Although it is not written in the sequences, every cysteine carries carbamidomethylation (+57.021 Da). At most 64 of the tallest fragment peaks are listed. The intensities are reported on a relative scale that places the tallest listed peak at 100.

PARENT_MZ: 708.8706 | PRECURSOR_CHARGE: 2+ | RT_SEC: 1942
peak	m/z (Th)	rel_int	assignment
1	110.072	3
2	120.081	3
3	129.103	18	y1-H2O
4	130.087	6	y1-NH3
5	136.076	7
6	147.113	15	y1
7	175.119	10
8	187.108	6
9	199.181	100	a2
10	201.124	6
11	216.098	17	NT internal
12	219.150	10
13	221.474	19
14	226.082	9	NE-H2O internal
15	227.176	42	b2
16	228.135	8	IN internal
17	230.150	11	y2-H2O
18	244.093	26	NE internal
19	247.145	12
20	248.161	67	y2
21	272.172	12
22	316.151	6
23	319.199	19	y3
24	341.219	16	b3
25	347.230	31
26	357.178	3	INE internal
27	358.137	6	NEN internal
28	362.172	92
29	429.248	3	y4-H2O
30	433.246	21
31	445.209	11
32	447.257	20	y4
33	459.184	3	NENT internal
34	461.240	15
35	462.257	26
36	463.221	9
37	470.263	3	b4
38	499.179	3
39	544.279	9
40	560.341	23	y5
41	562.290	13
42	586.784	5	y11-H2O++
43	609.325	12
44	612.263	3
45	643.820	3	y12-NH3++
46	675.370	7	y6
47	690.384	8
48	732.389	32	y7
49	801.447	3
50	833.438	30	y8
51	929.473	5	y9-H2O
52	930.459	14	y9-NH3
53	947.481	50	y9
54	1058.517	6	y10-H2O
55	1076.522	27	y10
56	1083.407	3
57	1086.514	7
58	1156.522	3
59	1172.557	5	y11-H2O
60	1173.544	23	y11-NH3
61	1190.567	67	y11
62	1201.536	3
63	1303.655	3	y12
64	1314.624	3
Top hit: IINENTGDIQATK
Match confidence: almost certain
Precursor mass error: +0.7 ppm | Protein match: Cadherin-6 (CDH6, P55285) | Position in protein: 102-114 | Protein's organism: Homo sapiens | Measured neutral mass: 1415.727 Da | Residues whose order the peaks leave open: none

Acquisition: Taxon: Homo sapiens. Sample conditions: material: bladder tissue; method: LC-MS/MS, Q Exactive HF. Fragmentation technique: HCD.